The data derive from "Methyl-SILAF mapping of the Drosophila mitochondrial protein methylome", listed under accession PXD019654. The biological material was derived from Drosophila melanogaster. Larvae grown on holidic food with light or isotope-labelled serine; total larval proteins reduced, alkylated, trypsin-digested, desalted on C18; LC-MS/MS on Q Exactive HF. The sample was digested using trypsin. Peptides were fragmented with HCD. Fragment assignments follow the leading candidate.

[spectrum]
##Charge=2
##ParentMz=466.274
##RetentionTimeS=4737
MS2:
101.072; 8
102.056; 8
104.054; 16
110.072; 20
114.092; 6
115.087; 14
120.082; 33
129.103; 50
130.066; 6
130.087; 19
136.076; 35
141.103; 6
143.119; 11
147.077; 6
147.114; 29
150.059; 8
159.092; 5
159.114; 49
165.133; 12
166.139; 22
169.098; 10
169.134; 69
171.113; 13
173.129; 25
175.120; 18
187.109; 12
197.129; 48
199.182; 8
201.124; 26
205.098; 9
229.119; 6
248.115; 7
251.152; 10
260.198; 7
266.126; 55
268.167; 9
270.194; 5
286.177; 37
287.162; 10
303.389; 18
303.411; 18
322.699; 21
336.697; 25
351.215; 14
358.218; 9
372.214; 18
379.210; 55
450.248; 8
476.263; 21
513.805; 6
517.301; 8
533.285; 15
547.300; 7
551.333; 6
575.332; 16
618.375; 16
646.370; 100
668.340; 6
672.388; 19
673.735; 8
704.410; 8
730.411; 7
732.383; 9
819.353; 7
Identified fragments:
- 286.18: y3 +PVA
- 266.13: b3 +GAH
- 379.21: b4 +L
- 476.26: b5 +P
- 575.33: b6 +V
- 646.37: b7 +A
- 372.21: b8(2+) +P
- 171.11: y2-18
- 268.17: y3-18
- 248.12: b3-18
- 101.07: a2
- 351.22: a4
- 618.38: a7
- 110.07: immonium H
Top hit: GAHLPVAPVA
P(correct): 99%
PTMs: none; Molecular formula: C43H70N12O11; Theoretical neutral mass: 930.5287 Da; Intensity explained: 33%; Backbone bonds with an ion: 6 of 9; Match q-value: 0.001; Neutral mass: 930.533 Da; Order not shown by the fragments: G1-H3, V9-A10